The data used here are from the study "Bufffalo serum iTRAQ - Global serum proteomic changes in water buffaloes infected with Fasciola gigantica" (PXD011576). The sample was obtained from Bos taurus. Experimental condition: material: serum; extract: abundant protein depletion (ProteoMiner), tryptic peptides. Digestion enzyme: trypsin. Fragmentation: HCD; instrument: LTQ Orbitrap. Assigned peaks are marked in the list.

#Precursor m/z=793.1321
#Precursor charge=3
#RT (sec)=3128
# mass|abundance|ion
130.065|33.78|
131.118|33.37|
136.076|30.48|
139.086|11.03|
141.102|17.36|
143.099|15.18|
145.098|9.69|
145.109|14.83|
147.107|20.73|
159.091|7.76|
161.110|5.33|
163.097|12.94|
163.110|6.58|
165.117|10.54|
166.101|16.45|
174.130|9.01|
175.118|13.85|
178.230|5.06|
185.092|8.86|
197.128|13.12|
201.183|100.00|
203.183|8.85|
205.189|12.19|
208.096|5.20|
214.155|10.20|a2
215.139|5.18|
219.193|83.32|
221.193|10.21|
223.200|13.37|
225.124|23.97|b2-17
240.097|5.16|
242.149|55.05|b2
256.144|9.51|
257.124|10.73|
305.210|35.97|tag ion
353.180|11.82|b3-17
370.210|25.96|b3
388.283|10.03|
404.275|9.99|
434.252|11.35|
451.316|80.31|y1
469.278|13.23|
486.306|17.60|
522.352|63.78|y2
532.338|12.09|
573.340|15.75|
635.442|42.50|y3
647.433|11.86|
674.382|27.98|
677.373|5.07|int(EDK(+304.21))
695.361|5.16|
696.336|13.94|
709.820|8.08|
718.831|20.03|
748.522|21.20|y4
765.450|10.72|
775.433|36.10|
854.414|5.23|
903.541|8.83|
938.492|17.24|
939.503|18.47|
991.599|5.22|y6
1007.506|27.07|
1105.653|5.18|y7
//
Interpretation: LQQLEDK(+304.21)LNNELLAK(+304.21)
Probability correct: 0.99
Formula: C91[13C]14H181N27[15N]2O32 | Theoretical neutral mass: 2376.3838 Da | Precursor mass error: -3.9 ppm | Matched intensity: 31% | From protein: Alpha-1-antiproteinase (SERPINA1, P34955) | Organism: Bos taurus | Neutral mass: 2376.374 Da | Order taken from the database: L1-Q2, L4-L8, N10-E11